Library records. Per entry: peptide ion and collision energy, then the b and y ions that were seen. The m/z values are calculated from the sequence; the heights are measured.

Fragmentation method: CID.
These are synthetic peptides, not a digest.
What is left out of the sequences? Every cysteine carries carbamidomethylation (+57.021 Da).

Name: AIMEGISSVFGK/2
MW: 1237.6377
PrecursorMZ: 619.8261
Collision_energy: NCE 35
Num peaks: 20
185.128 30 b(2)
204.134 70 y(2)
316.169 60 b(3)
351.203 260 y(3)
445.212 110 b(4)
450.271 120 y(4)
502.233 80 b(5)
527.766 999 y(10)^2+
537.303 579 y(5)
584.308 60 y(11)^2+
624.335 70 y(6)
702.349 330 b(7)
737.419 130 y(7)
789.381 60 b(8)
794.441 420 y(8)
888.450 150 b(9)
923.483 300 y(9)
1035.518 180 b(10)
1054.524 440 y(10)
1092.539 30 b(11)

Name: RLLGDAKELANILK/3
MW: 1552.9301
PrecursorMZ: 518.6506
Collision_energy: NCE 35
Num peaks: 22
244.166 10 y(4)^2+
260.197 20 y(2)
373.281 10 y(3)
383.277 20 b(3)
442.253 90 b(8)^2+
464.795 30 y(8)^2+
487.324 30 y(4)
498.795 140 b(9)^2+
500.314 999 y(9)^2+
534.314 10 b(10)^2+
555.325 509 b(5)
557.827 20 y(10)^2+
558.361 70 y(5)
586.338 10 y(11)^2+
591.336 40 b(11)^2+
626.362 130 b(6)
642.880 40 y(12)^2+
647.878 60 b(12)^2+
671.445 130 y(6)
704.420 50 b(13)^2+
754.457 40 b(7)
800.488 170 y(7)

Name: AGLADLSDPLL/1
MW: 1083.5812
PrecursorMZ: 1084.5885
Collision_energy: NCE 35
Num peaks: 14
342.239 50 y(3)
428.214 60 b(5)
457.266 20 y(4)
541.298 170 b(6)
544.298 20 y(5)
628.330 90 b(7)
657.382 60 y(6)
743.357 959 b(8)
772.409 70 y(7)
840.410 140 b(9)
843.446 60 y(8)
953.494 999 b(10)
956.530 20 y(9)
1013.551 20 y(10)

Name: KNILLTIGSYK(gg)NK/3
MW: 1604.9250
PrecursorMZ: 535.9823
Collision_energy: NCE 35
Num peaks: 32
235.160 20 b(4)^2+
243.145 70 b(2)
252.150 10 y(3)^2+
261.156 160 y(2)
333.682 110 y(4)^2+
342.226 70 b(6)^2+
356.229 130 b(3)
377.198 210 y(5)^2+
398.768 60 b(7)^2+
405.709 819 y(6)^2+
427.279 120 b(8)^2+
462.251 430 y(7)^2+
469.313 150 b(4)
470.795 130 b(9)^2+
503.294 609 y(3)
512.775 140 y(8)^2+
552.327 20 b(10)^2+
569.317 70 y(9)^2+
582.397 160 b(5)
625.859 140 y(10)^2+
666.357 470 y(4)
673.396 300 b(11)^2+
682.401 50 y(11)^2+
683.445 999 b(6)
730.417 110 b(12)^2+
739.422 60 y(12)^2+
753.389 440 y(5)
796.529 470 b(7)
810.410 969 y(6)
853.551 150 b(8)
923.495 80 y(7)
940.583 70 b(9)

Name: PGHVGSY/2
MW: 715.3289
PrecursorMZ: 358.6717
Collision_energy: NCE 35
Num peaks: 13
155.081 43 b(2)
182.081 999 y(1)
224.619 33 b(5)^2+
268.135 195 b(6)^2+
269.113 348 y(2)
292.140 413 b(3)
310.145 22 y(6)^2+
326.135 630 y(3)
391.209 945 b(4)
425.203 141 y(4)
448.230 500 b(5)
535.262 445 b(6)
619.283 65 y(6)

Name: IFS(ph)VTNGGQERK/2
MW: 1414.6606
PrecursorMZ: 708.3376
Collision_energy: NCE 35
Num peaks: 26
261.160 120 b(2)
303.214 270 y(2)
337.683 30 y(6)^2+
394.704 160 y(7)^2+
428.158 130 b(3)
432.257 70 y(3)
445.228 190 y(8)^2+
494.762 240 y(9)^2+
527.227 120 b(4)
560.315 100 y(4)
578.261 579 y(10)^2+
617.337 500 y(5)
628.274 190 b(5)
635.285 150 b(11)^2+
651.796 999 y(11)^2+
674.358 340 y(6)
742.317 40 b(6)
788.401 170 y(7)
799.339 50 b(7)
856.360 30 b(8)
889.449 400 y(8)
984.419 10 b(9)
988.517 240 y(9)
1113.461 90 b(10)
1155.515 100 y(10)
1269.562 100 b(11)

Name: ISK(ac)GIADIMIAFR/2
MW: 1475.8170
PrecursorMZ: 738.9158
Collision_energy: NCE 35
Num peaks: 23
322.187 110 y(2)
371.229 40 b(3)
393.224 350 y(3)
428.250 120 b(4)
506.309 250 y(4)
541.334 140 b(5)
542.807 20 b(10)^2+
612.372 60 b(6)
637.349 280 y(5)
638.858 619 y(11)^2+
682.374 190 y(12)^2+
727.398 70 b(7)
750.433 160 y(6)
840.483 140 b(8)
865.460 350 y(7)
936.497 999 y(8)
971.523 140 b(9)
1049.581 150 y(9)
1084.607 170 b(10)
1106.603 569 y(10)
1155.644 90 b(11)
1276.708 20 y(11)
1302.713 50 b(12)

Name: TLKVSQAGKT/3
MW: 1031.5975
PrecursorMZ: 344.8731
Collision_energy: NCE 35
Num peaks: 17
120.066 30 y(1)
188.613 40 y(4)^2+
215.139 170 b(2)
248.160 10 y(2)
265.171 20 b(5)^2+
296.158 40 y(6)^2+
305.182 140 y(3)
329.200 160 b(6)^2+
364.719 40 b(7)^2+
376.219 230 y(4)
393.229 20 b(8)^2+
409.740 999 y(8)^2+
442.302 30 b(4)
457.277 120 b(9)^2+
466.282 170 y(9)^2+
529.334 20 b(5)
657.393 10 b(6)